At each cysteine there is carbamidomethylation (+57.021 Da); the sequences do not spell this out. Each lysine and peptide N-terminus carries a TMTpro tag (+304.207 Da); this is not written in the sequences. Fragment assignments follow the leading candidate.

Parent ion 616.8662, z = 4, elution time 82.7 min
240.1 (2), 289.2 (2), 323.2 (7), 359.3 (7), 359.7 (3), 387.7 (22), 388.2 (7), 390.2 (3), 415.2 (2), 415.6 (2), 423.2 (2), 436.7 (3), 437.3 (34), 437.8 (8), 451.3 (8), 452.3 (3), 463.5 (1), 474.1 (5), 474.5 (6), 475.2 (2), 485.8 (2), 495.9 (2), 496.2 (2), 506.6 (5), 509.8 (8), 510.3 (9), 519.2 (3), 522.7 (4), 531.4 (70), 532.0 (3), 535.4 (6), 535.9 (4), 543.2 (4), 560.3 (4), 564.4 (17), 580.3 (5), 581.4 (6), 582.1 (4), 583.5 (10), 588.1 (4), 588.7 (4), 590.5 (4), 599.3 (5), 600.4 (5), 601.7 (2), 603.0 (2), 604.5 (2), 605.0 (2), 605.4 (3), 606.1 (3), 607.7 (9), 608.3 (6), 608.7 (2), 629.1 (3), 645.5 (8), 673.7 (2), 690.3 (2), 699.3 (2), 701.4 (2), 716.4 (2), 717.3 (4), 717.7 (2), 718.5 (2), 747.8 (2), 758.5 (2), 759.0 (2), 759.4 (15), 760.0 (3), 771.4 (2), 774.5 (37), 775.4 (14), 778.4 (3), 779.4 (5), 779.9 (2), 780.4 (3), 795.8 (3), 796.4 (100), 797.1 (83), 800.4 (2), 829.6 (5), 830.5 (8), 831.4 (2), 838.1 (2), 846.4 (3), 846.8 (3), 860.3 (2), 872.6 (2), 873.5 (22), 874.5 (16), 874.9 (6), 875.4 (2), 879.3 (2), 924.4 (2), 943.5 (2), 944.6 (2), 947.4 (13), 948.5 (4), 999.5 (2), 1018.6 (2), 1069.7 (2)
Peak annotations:
947.4  y9
796.4  y12^2 +PDK
531.4  y12^3
564.4  y13^3 +V
583.5  y14^3 +G
519.2  b2 +IT
717.3  b4 +VV
774.5  b5 +G
387.7  b5^2
873.5  b6 +V
437.3  b6^2
759.4  b9^2 +PDK
775.4  b5 13C
948.5  y9 13C
Peptide: ITVVGVPDKPGEAASIFR [99%]
Modifications: only the fixed ones | Error: +0.4 ppm | Bonds covered: 5 of 17 | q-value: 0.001 | Protein: Aspartokinase (KY5_4287, A0A291QCX7) | Residues: 268-285 | Species: Streptomyces formicae | Neutral mass: 2463.436 Da

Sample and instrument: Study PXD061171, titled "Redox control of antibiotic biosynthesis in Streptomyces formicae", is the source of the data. Sample from Streptomyces formicae. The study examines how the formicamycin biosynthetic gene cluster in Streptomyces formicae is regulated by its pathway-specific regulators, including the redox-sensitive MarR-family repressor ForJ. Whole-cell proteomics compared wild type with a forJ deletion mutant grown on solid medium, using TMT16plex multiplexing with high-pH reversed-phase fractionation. Experimental condition: material: whole-cell biomass; medium: SFM agar; time: 5 days growth. For digestion, trypsin was used. Spectra from Orbitrap Eclipse, fragmentation method CID. The fragment scans are low resolution (about ±0.5 m/z).